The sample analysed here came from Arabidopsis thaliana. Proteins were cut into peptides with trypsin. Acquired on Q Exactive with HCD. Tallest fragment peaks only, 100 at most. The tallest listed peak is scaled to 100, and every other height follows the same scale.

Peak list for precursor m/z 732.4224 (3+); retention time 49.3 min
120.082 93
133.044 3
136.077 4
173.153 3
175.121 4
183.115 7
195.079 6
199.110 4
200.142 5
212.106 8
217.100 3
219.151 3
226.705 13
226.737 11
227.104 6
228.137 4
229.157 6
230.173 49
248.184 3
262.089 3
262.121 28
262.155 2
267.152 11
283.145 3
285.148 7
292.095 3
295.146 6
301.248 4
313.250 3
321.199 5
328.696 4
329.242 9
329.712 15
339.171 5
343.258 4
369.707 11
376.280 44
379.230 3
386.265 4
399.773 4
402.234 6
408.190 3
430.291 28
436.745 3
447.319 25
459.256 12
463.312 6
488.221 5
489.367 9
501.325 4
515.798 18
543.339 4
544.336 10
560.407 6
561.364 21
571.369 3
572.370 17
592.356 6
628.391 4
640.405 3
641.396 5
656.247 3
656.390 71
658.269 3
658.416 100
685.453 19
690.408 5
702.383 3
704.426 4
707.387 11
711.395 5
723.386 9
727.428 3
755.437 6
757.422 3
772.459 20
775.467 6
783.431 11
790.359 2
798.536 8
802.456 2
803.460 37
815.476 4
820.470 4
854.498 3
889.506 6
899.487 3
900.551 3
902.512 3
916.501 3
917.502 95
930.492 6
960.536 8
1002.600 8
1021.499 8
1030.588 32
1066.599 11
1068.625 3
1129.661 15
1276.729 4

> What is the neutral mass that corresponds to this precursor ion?
(m/z − 1.00728) × 3 = 2194.245 Da.

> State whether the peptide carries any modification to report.
Yes. What should be reported: a TMT 6/10/11-plex tag on the N-terminus and a TMT 6/10/11-plex tag on K15.

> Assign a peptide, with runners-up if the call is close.
1) (+229.16)-VTPEFNLVFFNPNAK(+229.16) 0.99

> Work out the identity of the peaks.
658.42 y4, 917.50 b6, 120.08 Imm-F, 656.39 b4, 230.17 tag ion, 376.28 y1, 803.46 b5, 1030.59 b7, 262.12 int(FN), 430.29 b2, 447.32 y2, 561.36 y3, 772.46 y5, 329.71 y4^2, 1129.66 b8, 267.15 int(FF-CO), 1066.60 y7, 544.34 y3-NH3, 329.24 b1, 212.11 int(NP), 1002.60 a7, 775.47 a5, 889.51 a6, 227.10 int(PE), 295.15 int(FF), 755.44 y5-NH3, 321.20 y4-NH3^2, 200.14 int(NL-CO), 488.22 int(PEFN), 1276.73 b9, 199.11 int(TP), 628.39 a4, 301.25 a1, 228.14 int(NL), 902.51 y6-NH3, 640.41 y4-H2O, 899.49 b6-H2O, 283.15 int(PNA)

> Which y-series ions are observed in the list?
y1, y2, y3, y4, y5 and y7.

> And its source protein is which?
Nuclear pore complex protein GP210 (GB210, F4KHD8), residues 951 to 965; it is shared, with other genes numbering 4.